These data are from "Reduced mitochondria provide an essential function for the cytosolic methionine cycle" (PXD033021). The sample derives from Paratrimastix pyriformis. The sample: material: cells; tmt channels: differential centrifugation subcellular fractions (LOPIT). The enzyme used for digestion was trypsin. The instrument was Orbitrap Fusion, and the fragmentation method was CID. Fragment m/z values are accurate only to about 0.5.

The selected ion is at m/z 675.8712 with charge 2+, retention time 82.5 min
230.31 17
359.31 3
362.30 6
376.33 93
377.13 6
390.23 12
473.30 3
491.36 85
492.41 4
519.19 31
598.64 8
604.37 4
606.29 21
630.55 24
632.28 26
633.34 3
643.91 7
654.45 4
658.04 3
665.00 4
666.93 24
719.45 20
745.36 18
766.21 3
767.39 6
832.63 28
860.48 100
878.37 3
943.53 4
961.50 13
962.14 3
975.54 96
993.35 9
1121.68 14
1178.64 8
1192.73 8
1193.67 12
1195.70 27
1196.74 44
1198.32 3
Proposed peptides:
1. [+229.1629]-C[+57.0215]ELLDDK[+229.1629] | almost certain, 99%
PTMs: a TMT 6/10/11-plex tag on the N-terminus, carbamidomethylation on C1 and a TMT 6/10/11-plex tag on K7
Molecular formula: C52[13C]8H101N11[15N]2O19S
Calculated mass: 1349.7266 Da
Precursor error: +0.9 ppm
Explained intensity: 73%
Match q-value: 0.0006
Protein match: 40S ribosomal protein S28 (PAPYR_5970, A0ABQ8UGA9)
Residues: 36-42
Organism: Paratrimastix pyriformis
Measured neutral mass: 1349.728 Da
Residues whose order the peaks leave open: none
Ions assigned:
- y1-NH3, 359.31
- a1, 362.30
- y1, 376.33
- b1, 390.23
- y2-H2O, 473.30
- y2 or a2, 491.36
- b2, 519.19
- a3, 604.37
- y3, 606.29
- b3, 632.28
- b3 13C, 633.34
- prec-H2O^2+, 666.93
- y4, 719.45
- b4, 745.36
- y5, 832.63
- b5, 860.48
- y6-H2O, 943.53
- y6, 961.50
- b6, 975.54